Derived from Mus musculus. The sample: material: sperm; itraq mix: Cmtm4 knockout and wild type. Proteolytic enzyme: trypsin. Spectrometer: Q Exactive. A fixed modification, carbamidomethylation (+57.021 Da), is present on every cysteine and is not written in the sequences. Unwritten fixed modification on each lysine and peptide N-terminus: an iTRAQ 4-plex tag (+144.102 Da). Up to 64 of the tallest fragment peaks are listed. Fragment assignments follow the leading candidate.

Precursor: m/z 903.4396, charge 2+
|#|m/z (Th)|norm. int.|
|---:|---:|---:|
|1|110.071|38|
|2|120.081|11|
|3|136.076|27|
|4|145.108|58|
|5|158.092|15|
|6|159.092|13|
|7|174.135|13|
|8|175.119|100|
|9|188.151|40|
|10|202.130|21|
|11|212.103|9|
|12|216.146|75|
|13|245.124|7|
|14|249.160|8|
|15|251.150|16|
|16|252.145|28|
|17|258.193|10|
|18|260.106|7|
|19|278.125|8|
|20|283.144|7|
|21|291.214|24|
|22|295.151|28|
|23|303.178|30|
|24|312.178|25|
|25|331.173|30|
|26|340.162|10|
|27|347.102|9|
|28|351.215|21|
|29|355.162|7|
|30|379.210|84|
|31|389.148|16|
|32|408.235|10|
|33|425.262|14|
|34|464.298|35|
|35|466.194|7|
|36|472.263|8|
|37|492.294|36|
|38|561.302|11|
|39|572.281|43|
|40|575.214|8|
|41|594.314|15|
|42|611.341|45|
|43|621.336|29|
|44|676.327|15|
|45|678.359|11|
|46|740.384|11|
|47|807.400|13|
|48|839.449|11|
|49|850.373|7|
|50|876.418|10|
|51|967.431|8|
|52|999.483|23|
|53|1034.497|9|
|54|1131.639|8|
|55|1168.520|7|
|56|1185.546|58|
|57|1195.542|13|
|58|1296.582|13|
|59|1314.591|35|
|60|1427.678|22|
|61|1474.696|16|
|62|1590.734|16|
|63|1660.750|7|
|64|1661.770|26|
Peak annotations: 175.119 y1 +R | 312.178 y2 +H | 425.262 y3 +L | 611.341 y4 +W | 740.384 y5 +E | 839.449 y6 +V | 999.483 y7 +C | 1185.546 y9 +GE | 1314.591 y10 +E | 1427.678 y11 +L | 1590.734 y12 +Y | 216.146 b1 +A | 379.210 b2 +Y | 492.294 b3 +L | 621.336 b4 +E | 678.359 b5 +G | 807.400 b6 +E | 967.431 b7 +C | 1195.542 b9 +VE | 158.092 y1-NH3 | 295.151 y2-NH3 | 408.235 y3-NH3 | 594.314 y4-NH3 | 1168.520 y9-NH3 | 1296.582 y10-H2O | 188.151 a1 | 351.215 a2 | 464.298 a3 | 251.150 int LH | 260.106 int CV | 347.102 int GEC | 389.148 int ECV | 110.071 Imm-H | 136.076 Imm-Y | 159.092 Imm-W | 145.108 whole tag
What it could be:
* AYLEGECVEWLHR | near certain
Chemical formula: C78[13C]3H120N21[15N]O23S
Calculated mass: 1804.8688 Da
Precursor mass error: -2.3 ppm
Bond coverage: 12 of 12
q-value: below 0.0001
Residues whose order the peaks leave open: none